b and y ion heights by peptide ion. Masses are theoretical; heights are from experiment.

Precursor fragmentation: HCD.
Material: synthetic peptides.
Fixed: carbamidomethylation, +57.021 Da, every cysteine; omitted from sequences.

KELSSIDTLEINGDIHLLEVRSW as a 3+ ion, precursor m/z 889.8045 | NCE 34
x=205.097 y=68 <y(1)+>; x=258.145 y=21 <b(2)+>
x=292.129 y=25 <y(2)+>; x=371.229 y=30 <b(3)+>
x=448.230 y=12 <y(3)+>; x=520.288 y=52 <y(8)++>
x=545.293 y=13 <b(5)+>; x=547.299 y=71 <y(4)+>
x=576.830 y=18 <y(9)++>; x=658.377 y=13 <b(6)+>
x=676.341 y=56 <y(5)+>; x=773.404 y=19 <b(7)+>
x=776.418 y=11 <y(13)++>; x=789.425 y=100 <y(6)+>
x=883.452 y=18 <b(16)++>; x=902.509 y=95 <y(7)+>
x=987.536 y=15 <b(9)+>; x=1039.568 y=68 <y(8)+>
x=1116.578 y=18 <b(10)+>; x=1152.652 y=29 <y(9)+>
x=1438.744 y=14 <y(12)+>

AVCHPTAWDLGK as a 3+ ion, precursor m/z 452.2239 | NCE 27
x=147.113 y=6 <y(1)+>; x=159.113 y=1 <y(3)++>
x=171.113 y=24 <b(2)+>; x=204.134 y=15 <y(2)+>
x=234.605 y=1 <b(4)++>; x=309.666 y=1 <y(5)++>
x=317.218 y=23 <y(3)+>; x=331.143 y=2 <b(3)+>
x=333.655 y=1 <b(6)++>; x=432.245 y=10 <y(4)+>
x=444.235 y=13 <y(8)++>; x=462.213 y=1 <b(8)++>
x=468.202 y=4 <b(4)+>; x=512.764 y=17 <y(9)++>
x=519.727 y=2 <b(9)++>; x=565.255 y=1 <b(5)+>
x=592.779 y=100 <y(10)++>; x=618.325 y=10 <y(5)+>
x=642.314 y=26 <y(11)++>; x=666.303 y=3 <b(6)+>
x=689.362 y=9 <y(6)+>; x=737.340 y=4 <b(7)+>
x=790.409 y=7 <y(7)+>; x=887.462 y=84 <y(8)+>
x=1024.521 y=3 <y(9)+>; x=1038.446 y=4 <b(9)+>

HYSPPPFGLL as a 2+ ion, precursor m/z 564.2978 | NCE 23
x=132.102 y=9 <y(1)+>; x=245.186 y=13 <y(2)+>
x=291.637 y=5 <b(5)++>; x=301.130 y=1 <b(2)+>
x=302.207 y=4 <y(3)+>; x=340.164 y=6 <b(6)++>
x=388.162 y=2 <b(3)+>; x=413.698 y=5 <b(7)++>
x=442.208 y=89 <b(8)++>; x=449.276 y=1 <y(4)+>
x=498.751 y=21 <b(9)++>; x=546.329 y=4 <y(5)+>
x=582.267 y=3 <b(5)+>; x=643.381 y=2 <y(6)+>
x=679.320 y=1 <b(6)+>; x=740.434 y=3 <y(7)+>
x=826.388 y=18 <b(7)+>; x=883.410 y=100 <b(8)+>
x=996.494 y=13 <b(9)+>

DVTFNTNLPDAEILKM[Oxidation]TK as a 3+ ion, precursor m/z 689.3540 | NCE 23
x=147.113 y=5 <y(1)+>; x=215.103 y=29 <b(2)+>
x=316.150 y=21 <b(3)+>; x=581.313 y=11 <y(10)++>
x=694.876 y=20 <y(12)++>; x=745.400 y=28 <y(13)++>
x=802.422 y=100 <y(14)++>; x=875.956 y=48 <y(15)++>
x=909.951 y=63 <b(16)++>; x=926.480 y=72 <y(16)++>
x=1161.618 y=5 <y(10)+>

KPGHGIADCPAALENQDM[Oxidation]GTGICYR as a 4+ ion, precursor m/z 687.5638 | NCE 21
x=175.119 y=7 <y(1)+>; x=226.155 y=3 <b(2)+>
x=249.610 y=5 <y(3)++>; x=295.674 y=1 <b(6)++>
x=306.152 y=3 <y(4)++>; x=331.193 y=3 <b(7)++>
x=334.663 y=4 <y(5)++>; x=338.182 y=11 <y(2)+>
x=385.187 y=7 <y(6)++>; x=388.706 y=8 <b(8)++>
x=413.697 y=4 <y(7)++>; x=468.721 y=60 <b(9)++>
x=473.235 y=4 <b(14)+++>; x=487.215 y=15 <y(8)++>
x=498.213 y=52 <y(3)+>; x=511.249 y=9 <b(15)+++>
x=517.248 y=23 <b(10)++>; x=544.729 y=17 <y(9)++>
x=552.766 y=77 <b(11)++>; x=553.935 y=7 <b(16)+++>
x=588.285 y=100 <b(12)++>; x=590.341 y=4 <b(6)+>
x=592.277 y=19 <b(17)+++>; x=608.758 y=9 <y(10)++>
x=611.297 y=15 <y(4)+>; x=641.289 y=16 <b(18)+++>
x=644.827 y=67 <b(13)++>; x=660.296 y=9 <b(19)+++>
x=661.378 y=3 <b(7)+>; x=665.779 y=10 <y(11)++>
x=668.318 y=78 <y(5)+>; x=693.979 y=10 <b(20)+++>
x=709.348 y=46 <b(14)++>; x=712.986 y=3 <b(21)+++>
x=730.301 y=7 <y(12)++>; x=750.681 y=2 <b(22)+++>
x=766.370 y=25 <b(15)++>; x=769.366 y=17 <y(6)+>
x=776.405 y=12 <b(8)+>; x=786.843 y=16 <y(13)++>
x=822.360 y=14 <y(22)+++>; x=822.361 y=14 <y(14)++>
x=826.388 y=57 <y(7)+>; x=830.399 y=25 <b(16)++>
x=857.880 y=3 <y(15)++>; x=858.379 y=5 <b(24)+++>
x=887.912 y=29 <b(17)++>; x=906.406 y=20 <y(16)++>
x=936.436 y=28 <b(9)+>; x=961.430 y=11 <b(18)++>
x=973.423 y=15 <y(8)+>; x=986.422 y=4 <y(17)++>
x=989.941 y=3 <b(19)++>; x=1040.465 y=3 <b(20)++>
x=1068.975 y=9 <b(21)++>; x=1088.450 y=17 <y(9)+>
x=1104.526 y=3 <b(11)+>; x=1125.518 y=3 <b(22)++>
x=1175.563 y=5 <b(12)+>

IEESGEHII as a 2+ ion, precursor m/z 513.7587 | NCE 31
x=132.102 y=8 <y(1)+>; x=243.134 y=100 <b(2)+>
x=245.186 y=5 <y(2)+>; x=328.174 y=5 <y(6)++>
x=372.177 y=9 <b(3)+>; x=382.245 y=32 <y(3)+>
x=391.669 y=7 <b(7)++>; x=511.287 y=8 <y(4)+>
x=568.309 y=21 <y(5)+>; x=655.341 y=43 <y(6)+>
x=782.332 y=34 <b(7)+>; x=784.384 y=93 <y(7)+>
x=895.416 y=29 <b(8)+>; x=913.426 y=86 <y(8)+>

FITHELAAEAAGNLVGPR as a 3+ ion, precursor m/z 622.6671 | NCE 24
x=175.119 y=3 <y(1)+>; x=261.160 y=3 <b(2)+>
x=272.172 y=8 <y(2)+>; x=328.198 y=4 <y(6)++>
x=329.193 y=70 <y(3)+>; x=371.200 y=1 <b(6)++>
x=392.227 y=5 <y(8)++>; x=406.719 y=3 <b(7)++>
x=427.746 y=8 <y(9)++>; x=428.262 y=62 <y(4)+>
x=442.237 y=9 <b(8)++>; x=492.267 y=2 <y(10)++>
x=499.266 y=2 <b(4)+>; x=506.759 y=55 <b(9)++>
x=527.786 y=2 <y(11)++>; x=541.346 y=14 <y(5)+>
x=542.277 y=59 <b(10)++>; x=577.796 y=13 <b(11)++>
x=606.306 y=8 <b(12)++>; x=628.309 y=4 <b(5)+>
x=655.389 y=24 <y(6)+>; x=663.328 y=14 <b(13)++>
x=712.410 y=100 <y(7)+>; x=719.870 y=39 <b(14)++>
x=741.393 y=9 <b(6)+>; x=769.404 y=3 <b(15)++>
x=783.447 y=51 <y(8)+>; x=803.421 y=3 <y(16)++>
x=812.430 y=23 <b(7)+>; x=854.484 y=24 <y(9)+>
x=883.467 y=26 <b(8)+>; x=983.527 y=4 <y(10)+>
x=1012.510 y=33 <b(9)+>; x=1083.547 y=15 <b(10)+>
x=1154.584 y=4 <b(11)+>; x=1211.605 y=3 <b(12)+>
x=1325.648 y=4 <b(13)+>

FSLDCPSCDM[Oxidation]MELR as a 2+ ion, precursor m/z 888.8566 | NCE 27
x=175.119 y=12 <y(1)+>; x=235.108 y=15 <b(2)+>
x=288.203 y=6 <y(2)+>; x=463.219 y=20 <b(4)+>
x=577.736 y=19 <y(9)++>; x=623.249 y=11 <b(5)+>
x=657.751 y=20 <y(10)++>; x=695.321 y=9 <y(5)+>
x=771.806 y=9 <y(12)++>; x=1057.411 y=13 <y(8)+>
x=1154.464 y=100 <y(9)+>; x=1314.495 y=18 <y(10)+>
x=1429.521 y=22 <y(11)+>

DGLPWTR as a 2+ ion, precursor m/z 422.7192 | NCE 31
x=173.056 y=6 <b(2)+>; x=175.119 y=6 <y(1)+>
x=276.167 y=6 <y(2)+>; x=280.153 y=48 <y(4)++>
x=286.140 y=4 <b(3)+>; x=336.695 y=1 <y(5)++>
x=462.246 y=16 <y(3)+>; x=559.299 y=100 <y(4)+>
x=672.383 y=1 <y(5)+>